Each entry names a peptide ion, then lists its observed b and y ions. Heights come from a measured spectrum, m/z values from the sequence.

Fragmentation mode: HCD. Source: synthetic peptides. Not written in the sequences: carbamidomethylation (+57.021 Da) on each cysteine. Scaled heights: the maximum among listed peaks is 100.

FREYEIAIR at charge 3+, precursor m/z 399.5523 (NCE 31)
175.12,33 [y1+]|236.67,3 [y4++]|288.20,28 [y2+]|304.18,6 [b2+]|359.24,100 [y3+]|363.17,3 [b5++]|433.22,19 [b3+]|472.32,41 [y4+]|596.28,23 [b4+]|601.37,5 [y5+]
725.33,45 [b5+]

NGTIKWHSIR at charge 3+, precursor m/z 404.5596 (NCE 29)
172.07,14 [b2+]|175.12,81 [y1+]|256.65,21 [y4++]|273.12,3 [b3+]|288.20,11 [y2+]|349.69,26 [y5++]|375.24,87 [y3+]|413.74,60 [y6++]|470.28,32 [y7++]|512.29,86 [y4+]
520.80,22 [y8++]|549.31,63 [y9++]|698.37,100 [y5+]|826.47,32 [y6+]

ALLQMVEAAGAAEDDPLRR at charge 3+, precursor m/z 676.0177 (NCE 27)
175.12,3 [y1+]|185.13,30 [b2+]|271.18,4 [y4++]|298.21,11 [b3+]|328.70,2 [y5++]|426.27,6 [b4+]|521.77,1 [y9++]|541.36,16 [y4+]|550.28,6 [y10++]|557.31,5 [b5+]
585.80,7 [y11++]|621.32,16 [y12++]|656.38,6 [b6+]|656.38,6 [y5+]|685.84,37 [y13++]|735.37,60 [y14++]|785.42,1 [b7+]|800.89,100 [y15++]|864.92,59 [y16++]|900.45,1 [y7+]
921.46,40 [y17++]|978.00,1 [y18++]

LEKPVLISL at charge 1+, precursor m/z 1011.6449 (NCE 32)
219.13,10 [y2+]|243.13,13 [b2+]|332.22,4 [y3+]|371.23,23 [b3+]|445.30,8 [y4+]|468.28,13 [b4+]|567.35,58 [b5+]|641.42,74 [y6+]|680.43,100 [b6+]|769.52,33 [y7+]
793.52,83 [b7+]|880.55,17 [b8+]|898.56,6 [y8+]

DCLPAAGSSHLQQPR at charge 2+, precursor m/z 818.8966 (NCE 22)
272.17,11 [y2+]|276.06,13 [b2+]|389.15,14 [b3+]|400.23,5 [y3+]|528.29,8 [y4+]|624.83,100 [y12++]|628.28,12 [b6+]|641.37,4 [y5+]|681.37,9 [y13++]|761.38,23 [y14++]
778.43,5 [y6+]|865.46,5 [y7+]|952.50,5 [y8+]|1009.52,19 [y9+]|1080.55,10 [y10+]|1109.50,5 [b11+]|1151.59,4 [y11+]|1237.56,5 [b12+]|1248.64,34 [y12+]|1365.62,9 [b13+]

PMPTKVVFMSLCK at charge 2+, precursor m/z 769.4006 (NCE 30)
147.11,21 [y1+]|229.10,19 [b2+]|307.14,18 [y2+]|507.26,10 [y4+]|655.35,100 [y11++]|720.87,8 [y12++]|785.37,10 [y6+]|884.44,31 [y7+]|983.51,26 [y8+]|1111.60,8 [y9+]
1309.70,50 [y11+]

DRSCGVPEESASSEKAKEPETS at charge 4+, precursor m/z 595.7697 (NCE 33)
106.05,19 [y1+]|207.10,13 [y2+]|288.61,7 [b5++]|338.15,3 [b6++]|433.19,24 [y4+]|519.20,8 [b4+]|569.26,79 [y16+++]|576.22,100 [b5+]|632.31,6 [y12++]|675.29,80 [b6+]
675.82,12 [y13++]|690.33,12 [y6+]|740.34,20 [y14++]|761.37,14 [y7+]|804.87,16 [y15++]|853.39,65 [y16++]|889.46,6 [y8+]